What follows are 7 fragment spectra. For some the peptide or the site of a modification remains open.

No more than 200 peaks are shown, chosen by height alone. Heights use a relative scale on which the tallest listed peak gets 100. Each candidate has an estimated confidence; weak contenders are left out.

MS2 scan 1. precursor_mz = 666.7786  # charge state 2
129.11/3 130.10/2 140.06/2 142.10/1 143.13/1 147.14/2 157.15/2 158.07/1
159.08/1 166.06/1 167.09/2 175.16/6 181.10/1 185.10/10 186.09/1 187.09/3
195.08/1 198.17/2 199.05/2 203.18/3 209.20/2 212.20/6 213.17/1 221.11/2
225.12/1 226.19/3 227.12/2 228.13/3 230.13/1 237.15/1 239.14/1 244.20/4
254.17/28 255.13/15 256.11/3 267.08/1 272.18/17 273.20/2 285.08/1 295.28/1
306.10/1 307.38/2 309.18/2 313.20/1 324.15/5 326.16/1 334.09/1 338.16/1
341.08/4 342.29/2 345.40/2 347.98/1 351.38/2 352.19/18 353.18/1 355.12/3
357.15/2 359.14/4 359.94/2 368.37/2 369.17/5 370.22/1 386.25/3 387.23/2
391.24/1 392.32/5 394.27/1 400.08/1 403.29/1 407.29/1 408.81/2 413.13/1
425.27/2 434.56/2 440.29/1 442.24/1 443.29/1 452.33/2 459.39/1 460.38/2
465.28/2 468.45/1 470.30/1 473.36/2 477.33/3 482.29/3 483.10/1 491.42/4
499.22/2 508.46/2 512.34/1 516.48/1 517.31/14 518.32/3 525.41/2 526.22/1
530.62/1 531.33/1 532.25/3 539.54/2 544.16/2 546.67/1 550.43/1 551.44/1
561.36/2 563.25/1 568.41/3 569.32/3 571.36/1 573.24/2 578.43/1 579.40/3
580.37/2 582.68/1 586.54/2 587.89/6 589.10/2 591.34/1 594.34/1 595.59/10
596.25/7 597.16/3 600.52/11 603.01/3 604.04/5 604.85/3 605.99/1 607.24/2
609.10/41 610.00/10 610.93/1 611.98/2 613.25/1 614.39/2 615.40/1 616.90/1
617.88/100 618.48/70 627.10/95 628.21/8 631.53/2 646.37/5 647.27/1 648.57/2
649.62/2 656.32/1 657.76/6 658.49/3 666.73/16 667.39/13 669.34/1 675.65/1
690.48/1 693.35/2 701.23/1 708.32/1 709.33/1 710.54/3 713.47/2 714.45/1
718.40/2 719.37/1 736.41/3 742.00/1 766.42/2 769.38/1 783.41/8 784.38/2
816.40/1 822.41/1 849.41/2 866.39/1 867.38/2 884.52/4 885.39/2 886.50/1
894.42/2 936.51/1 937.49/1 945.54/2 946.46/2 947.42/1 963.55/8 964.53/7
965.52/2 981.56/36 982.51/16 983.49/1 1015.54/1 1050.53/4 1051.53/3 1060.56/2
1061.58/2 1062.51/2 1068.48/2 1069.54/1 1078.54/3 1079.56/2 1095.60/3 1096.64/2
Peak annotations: nothing assigned
Call: unknown

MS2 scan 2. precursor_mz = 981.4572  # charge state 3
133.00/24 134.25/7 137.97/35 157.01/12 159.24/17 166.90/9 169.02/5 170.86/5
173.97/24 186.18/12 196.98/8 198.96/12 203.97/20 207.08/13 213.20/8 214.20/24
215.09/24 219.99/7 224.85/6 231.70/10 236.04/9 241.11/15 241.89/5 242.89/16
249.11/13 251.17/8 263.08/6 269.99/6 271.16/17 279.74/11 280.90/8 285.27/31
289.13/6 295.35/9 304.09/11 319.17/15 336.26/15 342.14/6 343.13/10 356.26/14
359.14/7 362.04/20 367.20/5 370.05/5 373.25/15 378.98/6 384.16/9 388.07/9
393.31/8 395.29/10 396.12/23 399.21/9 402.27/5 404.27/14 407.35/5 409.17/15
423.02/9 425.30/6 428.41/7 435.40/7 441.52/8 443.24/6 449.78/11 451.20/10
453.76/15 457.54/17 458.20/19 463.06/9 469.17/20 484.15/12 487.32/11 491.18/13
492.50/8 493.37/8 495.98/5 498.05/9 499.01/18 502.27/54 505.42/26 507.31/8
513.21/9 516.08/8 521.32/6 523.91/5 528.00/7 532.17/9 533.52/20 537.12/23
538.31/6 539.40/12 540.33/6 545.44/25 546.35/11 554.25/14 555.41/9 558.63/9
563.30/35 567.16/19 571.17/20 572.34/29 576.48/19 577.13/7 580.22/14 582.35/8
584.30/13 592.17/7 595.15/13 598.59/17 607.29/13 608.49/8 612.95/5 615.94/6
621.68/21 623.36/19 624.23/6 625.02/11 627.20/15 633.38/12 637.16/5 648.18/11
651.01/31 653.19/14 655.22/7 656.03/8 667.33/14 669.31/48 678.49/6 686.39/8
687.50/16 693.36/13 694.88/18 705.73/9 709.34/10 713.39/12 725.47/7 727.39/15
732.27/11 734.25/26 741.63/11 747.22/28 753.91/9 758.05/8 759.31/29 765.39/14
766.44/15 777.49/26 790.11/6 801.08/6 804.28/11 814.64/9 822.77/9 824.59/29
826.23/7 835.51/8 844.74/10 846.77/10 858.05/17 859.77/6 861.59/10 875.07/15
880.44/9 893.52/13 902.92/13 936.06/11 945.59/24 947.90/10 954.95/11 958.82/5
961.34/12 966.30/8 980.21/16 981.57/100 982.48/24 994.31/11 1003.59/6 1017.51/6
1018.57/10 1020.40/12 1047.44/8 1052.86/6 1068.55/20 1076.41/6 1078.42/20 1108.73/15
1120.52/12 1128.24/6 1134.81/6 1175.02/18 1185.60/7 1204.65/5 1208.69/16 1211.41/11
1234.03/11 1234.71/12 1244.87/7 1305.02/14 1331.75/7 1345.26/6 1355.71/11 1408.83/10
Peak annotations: nothing assigned
Call: no reliable match

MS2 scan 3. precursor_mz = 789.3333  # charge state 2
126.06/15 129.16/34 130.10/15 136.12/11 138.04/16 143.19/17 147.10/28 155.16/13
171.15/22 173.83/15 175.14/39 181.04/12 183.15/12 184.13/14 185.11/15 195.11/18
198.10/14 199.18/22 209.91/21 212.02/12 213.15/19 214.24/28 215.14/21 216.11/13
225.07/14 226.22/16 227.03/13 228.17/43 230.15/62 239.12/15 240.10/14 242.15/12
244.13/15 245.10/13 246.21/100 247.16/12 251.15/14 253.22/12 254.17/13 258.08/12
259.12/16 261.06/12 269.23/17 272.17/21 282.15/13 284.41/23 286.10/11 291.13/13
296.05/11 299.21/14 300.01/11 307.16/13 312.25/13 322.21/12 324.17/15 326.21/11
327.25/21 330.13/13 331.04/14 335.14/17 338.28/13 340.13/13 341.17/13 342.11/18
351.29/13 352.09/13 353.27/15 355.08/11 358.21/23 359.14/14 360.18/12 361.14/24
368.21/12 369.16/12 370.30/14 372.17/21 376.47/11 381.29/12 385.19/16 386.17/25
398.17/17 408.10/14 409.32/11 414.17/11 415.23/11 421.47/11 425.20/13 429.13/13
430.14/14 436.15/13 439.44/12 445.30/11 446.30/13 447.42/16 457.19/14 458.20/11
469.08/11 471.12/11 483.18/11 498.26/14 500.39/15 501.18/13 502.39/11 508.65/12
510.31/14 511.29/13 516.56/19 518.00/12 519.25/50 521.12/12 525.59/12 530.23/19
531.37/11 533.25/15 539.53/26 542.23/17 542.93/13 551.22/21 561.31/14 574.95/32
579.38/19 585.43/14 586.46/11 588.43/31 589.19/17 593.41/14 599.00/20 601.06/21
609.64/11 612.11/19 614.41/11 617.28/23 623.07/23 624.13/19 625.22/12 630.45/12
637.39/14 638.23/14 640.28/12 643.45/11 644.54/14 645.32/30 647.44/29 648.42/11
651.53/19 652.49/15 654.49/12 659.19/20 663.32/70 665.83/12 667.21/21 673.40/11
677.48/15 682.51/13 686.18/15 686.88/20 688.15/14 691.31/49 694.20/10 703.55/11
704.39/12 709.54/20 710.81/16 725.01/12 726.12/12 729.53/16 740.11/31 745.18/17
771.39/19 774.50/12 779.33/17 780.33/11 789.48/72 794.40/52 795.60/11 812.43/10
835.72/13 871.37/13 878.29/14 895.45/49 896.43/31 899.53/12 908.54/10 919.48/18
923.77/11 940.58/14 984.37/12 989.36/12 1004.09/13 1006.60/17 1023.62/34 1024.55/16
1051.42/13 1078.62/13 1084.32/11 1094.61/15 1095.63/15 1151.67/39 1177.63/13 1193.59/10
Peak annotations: 175.14: y1, 228.17: b3-H3PO4 or y2-H2O, 239.12: b2, 246.21: y2, 361.14: y3, 386.17: b5-H3PO4, 457.19: b6-H3PO4, 519.25: y5, 740.11: precursor-H3PO4(2+), 794.40: y7, 795.60: y7 M+1, 895.45: y8, 896.43: y8 M+1, 1023.62: y9, 1024.55: y9 M+1, 1094.61: y10, 1151.67: y11
Call: S[Phospho]ASTGAQTFQSADAR (highly likely, 85%) or SAS[Phospho]TGAQTFQSADAR (less likely, 10%)
The doubt is over which residue is modified.
Elemental formula: C60H97N20O28P | Precursor mass error: +0.1 ppm | Explained intensity: 17%

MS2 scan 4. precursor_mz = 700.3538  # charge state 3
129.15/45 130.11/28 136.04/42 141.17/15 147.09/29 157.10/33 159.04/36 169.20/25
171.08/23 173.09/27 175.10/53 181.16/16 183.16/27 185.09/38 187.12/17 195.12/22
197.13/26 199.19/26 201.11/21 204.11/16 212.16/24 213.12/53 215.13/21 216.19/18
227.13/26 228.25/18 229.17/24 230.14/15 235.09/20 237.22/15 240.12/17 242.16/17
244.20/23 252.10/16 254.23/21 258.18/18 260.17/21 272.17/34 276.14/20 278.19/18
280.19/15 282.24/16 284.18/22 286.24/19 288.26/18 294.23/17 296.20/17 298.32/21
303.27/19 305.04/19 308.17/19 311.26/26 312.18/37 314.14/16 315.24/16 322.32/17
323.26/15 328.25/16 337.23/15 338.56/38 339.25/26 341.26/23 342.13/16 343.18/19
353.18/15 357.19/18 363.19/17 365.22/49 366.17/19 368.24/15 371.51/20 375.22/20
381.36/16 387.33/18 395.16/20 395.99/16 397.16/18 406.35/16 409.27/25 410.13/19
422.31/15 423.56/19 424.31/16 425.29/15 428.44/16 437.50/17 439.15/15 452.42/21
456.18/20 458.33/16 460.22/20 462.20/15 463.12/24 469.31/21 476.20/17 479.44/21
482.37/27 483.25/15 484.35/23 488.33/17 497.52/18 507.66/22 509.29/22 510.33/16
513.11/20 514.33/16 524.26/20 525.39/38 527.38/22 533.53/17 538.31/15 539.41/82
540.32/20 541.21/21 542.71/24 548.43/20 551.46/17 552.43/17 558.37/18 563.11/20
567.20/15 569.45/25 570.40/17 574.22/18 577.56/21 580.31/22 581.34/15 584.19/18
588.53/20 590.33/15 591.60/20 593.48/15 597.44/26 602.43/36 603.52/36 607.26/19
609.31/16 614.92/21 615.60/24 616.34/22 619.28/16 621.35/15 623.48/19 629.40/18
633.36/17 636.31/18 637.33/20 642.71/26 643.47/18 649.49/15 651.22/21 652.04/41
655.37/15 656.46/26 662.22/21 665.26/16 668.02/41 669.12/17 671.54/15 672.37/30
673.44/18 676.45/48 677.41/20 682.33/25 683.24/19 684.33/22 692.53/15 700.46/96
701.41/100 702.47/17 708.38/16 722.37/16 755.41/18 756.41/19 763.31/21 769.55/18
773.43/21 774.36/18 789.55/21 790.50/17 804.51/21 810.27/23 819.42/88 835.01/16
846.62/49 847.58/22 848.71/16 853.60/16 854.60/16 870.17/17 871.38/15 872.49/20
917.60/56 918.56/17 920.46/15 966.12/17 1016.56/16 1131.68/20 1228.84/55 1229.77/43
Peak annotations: 141.17: b2-H2O, 159.04: b2, 183.16: b4-H3PO4(2+), 229.17: y2, 278.19: b3-H2O, 296.20: b3, 365.22: b4-H3PO4, 463.12: b4, 482.37: y4, 539.41: y5, 540.32: y5 M+1, 602.43: y17(3+), 614.92: y12(2+), 668.02: precursor-H3PO4(3+), 672.37: b7-H3PO4, 676.45: y6, 677.41: y6 M+1, 773.43: b8-H3PO4, 789.55: y7, 819.42: y16(2+), 846.62: y8, 847.58: y8 M+1, 917.60: y9, 918.56: y9 M+1, 1131.68: y11, 1228.84: y12, 1229.77: y12 M+1
Call: GTHS[Phospho]PPLTPDVAGLHGPRPL (highly likely, 85%) or GT[Phospho]HSPPLTPDVAGLHGPRPL (less likely, 10%)
The doubt is over which residue is modified.
Elemental formula: C90H144N27O29P | Precursor mass error: +1.7 ppm | Explained intensity: 20%

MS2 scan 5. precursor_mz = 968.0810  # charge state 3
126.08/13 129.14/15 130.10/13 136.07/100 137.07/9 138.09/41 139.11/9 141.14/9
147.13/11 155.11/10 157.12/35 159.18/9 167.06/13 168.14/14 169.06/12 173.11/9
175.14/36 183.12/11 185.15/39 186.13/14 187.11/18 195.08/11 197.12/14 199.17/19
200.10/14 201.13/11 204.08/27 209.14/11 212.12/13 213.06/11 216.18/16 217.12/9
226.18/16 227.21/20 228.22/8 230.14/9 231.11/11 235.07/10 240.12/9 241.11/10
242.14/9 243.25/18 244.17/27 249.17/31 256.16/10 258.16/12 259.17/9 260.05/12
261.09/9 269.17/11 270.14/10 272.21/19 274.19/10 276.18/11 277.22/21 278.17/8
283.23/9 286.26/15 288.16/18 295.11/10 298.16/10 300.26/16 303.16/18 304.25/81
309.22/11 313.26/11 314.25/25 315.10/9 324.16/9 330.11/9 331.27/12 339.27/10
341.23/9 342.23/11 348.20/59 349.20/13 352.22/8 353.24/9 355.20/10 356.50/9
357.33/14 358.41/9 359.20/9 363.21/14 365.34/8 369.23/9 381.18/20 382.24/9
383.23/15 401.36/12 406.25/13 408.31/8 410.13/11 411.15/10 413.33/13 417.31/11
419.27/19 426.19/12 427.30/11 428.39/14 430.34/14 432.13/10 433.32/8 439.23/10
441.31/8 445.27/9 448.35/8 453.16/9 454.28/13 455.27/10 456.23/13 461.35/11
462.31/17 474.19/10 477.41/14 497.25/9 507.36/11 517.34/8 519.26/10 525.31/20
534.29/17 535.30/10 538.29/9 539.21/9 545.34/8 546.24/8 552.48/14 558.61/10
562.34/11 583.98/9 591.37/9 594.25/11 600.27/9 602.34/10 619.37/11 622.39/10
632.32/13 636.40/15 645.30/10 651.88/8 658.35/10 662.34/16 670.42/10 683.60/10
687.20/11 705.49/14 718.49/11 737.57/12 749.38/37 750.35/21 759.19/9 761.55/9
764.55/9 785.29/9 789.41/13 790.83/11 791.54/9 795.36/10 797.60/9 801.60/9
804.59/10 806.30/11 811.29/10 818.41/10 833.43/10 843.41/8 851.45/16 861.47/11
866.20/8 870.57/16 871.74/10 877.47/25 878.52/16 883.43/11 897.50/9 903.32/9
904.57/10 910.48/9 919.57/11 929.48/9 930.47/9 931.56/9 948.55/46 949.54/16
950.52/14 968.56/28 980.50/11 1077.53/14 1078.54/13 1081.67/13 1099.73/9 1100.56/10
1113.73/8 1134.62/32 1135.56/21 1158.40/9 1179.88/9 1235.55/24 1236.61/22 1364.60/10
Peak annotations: 136.07: immonium Y, 157.12: a2 or y1-H2O, 175.14: y1, 185.15: b2, 304.25: y2, 348.20: b3, 419.27: y3, 461.35: b4, 534.29: y4, 662.34: y5, 749.38: y6, 750.35: y6 M+1, 797.60: y14(2+), 877.47: y7, 878.52: y7 M+1, 948.55: y8, 949.54: y8 M+1, 1077.53: y9, 1134.62: y10, 1135.56: y10 M+1, 1235.55: y11, 1236.61: y11 M+1, 1364.60: y12
Call: ALYLEPSDGVS[Phospho]PTQETGEAQSQDDER (about even, 60%) or ALYLEPS[Phospho]DGVSPTQETGEAQSQDDER (less likely, 15%) or ALYLEPSDGVSPT[Phospho]QETGEAQSQDDER (less likely, 15%) or ALYLEPSDGVSPTQET[Phospho]GEAQSQDDER (less likely, 5%)
The doubt is over which residue is modified.

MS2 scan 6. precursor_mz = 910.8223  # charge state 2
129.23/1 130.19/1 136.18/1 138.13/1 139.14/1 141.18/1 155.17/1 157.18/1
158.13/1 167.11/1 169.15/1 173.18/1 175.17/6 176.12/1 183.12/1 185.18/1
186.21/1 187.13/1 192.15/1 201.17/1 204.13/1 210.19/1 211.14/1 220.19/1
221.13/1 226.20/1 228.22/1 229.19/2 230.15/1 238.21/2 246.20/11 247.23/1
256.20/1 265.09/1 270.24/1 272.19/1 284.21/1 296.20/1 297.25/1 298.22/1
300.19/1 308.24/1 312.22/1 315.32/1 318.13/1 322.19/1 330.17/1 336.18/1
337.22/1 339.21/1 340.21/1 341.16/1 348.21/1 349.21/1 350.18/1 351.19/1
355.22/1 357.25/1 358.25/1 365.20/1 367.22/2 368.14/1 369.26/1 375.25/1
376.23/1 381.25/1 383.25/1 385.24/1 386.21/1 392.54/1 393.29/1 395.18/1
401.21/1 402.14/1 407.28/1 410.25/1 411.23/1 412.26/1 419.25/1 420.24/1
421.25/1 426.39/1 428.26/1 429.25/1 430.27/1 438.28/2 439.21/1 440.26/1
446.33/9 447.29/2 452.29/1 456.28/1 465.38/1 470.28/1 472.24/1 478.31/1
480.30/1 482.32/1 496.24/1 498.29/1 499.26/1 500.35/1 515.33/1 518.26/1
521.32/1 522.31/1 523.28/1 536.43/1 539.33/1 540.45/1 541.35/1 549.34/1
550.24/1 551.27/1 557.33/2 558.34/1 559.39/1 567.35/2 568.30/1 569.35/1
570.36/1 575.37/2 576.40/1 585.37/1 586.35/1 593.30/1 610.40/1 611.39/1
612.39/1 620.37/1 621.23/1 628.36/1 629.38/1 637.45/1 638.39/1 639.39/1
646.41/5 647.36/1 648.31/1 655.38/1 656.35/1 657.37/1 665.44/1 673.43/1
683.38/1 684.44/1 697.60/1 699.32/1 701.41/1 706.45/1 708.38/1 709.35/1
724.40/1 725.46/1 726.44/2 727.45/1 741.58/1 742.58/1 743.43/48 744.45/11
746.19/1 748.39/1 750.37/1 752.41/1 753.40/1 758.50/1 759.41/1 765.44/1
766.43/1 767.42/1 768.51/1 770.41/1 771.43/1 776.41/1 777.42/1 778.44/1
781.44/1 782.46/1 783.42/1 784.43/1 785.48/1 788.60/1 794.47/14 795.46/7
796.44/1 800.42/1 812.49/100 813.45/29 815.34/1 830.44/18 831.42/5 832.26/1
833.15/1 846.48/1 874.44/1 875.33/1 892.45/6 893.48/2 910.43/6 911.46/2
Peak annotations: nothing assigned
Call: not identified

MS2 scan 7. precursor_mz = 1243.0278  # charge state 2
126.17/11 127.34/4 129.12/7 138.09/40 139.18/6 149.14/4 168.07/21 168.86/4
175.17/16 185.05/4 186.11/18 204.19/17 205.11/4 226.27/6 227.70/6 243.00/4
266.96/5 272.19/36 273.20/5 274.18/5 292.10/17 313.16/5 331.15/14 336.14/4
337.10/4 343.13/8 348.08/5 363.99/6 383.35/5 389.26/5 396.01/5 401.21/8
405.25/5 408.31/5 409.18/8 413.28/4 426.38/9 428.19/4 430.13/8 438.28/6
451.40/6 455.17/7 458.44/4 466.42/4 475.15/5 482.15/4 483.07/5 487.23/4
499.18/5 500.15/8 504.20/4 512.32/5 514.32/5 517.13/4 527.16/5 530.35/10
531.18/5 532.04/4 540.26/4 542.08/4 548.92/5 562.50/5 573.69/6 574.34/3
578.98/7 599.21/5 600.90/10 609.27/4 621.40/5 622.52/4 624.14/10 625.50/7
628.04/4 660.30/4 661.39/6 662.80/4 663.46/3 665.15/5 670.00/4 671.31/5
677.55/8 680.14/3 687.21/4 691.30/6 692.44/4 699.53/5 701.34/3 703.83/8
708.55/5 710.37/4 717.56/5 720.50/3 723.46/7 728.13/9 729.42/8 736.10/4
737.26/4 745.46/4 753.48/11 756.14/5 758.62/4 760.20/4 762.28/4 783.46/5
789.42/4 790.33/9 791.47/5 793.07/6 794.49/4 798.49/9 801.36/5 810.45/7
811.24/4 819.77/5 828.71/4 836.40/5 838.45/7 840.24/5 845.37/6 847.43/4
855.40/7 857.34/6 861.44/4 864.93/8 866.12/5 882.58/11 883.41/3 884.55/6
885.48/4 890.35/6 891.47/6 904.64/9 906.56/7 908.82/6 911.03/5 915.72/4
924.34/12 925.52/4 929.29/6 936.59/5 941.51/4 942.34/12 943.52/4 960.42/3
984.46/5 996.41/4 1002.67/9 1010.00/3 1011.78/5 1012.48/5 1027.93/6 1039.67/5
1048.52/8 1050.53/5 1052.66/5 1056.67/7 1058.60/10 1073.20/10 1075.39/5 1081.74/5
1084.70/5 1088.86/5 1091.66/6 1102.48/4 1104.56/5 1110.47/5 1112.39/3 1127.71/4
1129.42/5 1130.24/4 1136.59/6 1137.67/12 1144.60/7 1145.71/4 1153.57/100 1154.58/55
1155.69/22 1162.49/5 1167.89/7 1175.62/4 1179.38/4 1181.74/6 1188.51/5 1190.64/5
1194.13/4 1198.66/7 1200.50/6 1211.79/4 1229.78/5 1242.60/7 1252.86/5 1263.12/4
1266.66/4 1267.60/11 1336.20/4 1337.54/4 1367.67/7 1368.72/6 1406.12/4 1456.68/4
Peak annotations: nothing assigned
Call: unknown

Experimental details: The sample originates from Mus musculus. Acquisition instrument: Orbitrap Fusion Lumos. The fragment scans are low resolution (about ±0.5 m/z).